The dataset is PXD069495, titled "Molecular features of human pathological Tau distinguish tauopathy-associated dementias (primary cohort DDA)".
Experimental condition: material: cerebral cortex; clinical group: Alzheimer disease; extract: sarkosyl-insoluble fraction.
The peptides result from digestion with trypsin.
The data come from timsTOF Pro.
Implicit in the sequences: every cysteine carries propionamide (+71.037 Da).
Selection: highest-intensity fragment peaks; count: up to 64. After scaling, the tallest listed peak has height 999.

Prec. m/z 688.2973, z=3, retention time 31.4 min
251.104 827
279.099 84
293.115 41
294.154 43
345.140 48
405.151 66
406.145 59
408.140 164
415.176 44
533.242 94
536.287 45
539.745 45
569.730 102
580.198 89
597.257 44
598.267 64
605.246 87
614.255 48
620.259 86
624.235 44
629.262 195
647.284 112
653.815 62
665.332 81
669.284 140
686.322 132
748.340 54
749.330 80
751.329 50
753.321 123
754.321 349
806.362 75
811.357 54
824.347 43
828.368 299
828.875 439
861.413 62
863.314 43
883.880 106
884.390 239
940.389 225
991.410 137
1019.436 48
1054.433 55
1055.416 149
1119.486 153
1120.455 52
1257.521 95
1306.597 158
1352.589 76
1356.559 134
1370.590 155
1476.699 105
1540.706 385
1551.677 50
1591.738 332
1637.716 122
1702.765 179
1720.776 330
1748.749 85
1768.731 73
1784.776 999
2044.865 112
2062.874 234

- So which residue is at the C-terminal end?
  It is lysine (K).

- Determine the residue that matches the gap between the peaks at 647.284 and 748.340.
  The two peaks differ by 101.056; this matches threonine (T), residue mass 101.048.

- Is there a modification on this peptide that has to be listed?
  Yes, the peptide bears oxidation on M16.

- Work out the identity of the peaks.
  251.104 [a2] | 279.099 [b2] | 293.115 [int(YE)] | 345.140 [int(NET)] | 408.140 [b3] | 580.198 [b5] | 620.259 [y10-18(2+)] | 629.262 [y10(2+)] | 647.284 [y5] | 748.340 [y6] | 806.362 [b7] | 828.368 [y14(2+)] | 828.875 [y14(2+) 13C] | 883.880 [y15-18(2+)] | 884.390 [y15-17(2+)] | 991.410 [y8] | 1054.433 [b9-18] | 1120.455 [y9] | 1257.521 [y10] | 1306.597 [y11-64] | 1352.589 [y11-18] | 1370.590 [y11] | 1540.706 [y13] | 1591.738 [y14-64] | 1637.716 [y14-18] | 1720.776 [y15-64] | 1784.776 [y15] | 2062.874 [parent]

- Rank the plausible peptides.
  DYEDGILHENETSHEM(+15.99)K
Posterior probability: 0.99

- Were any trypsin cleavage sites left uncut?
  None.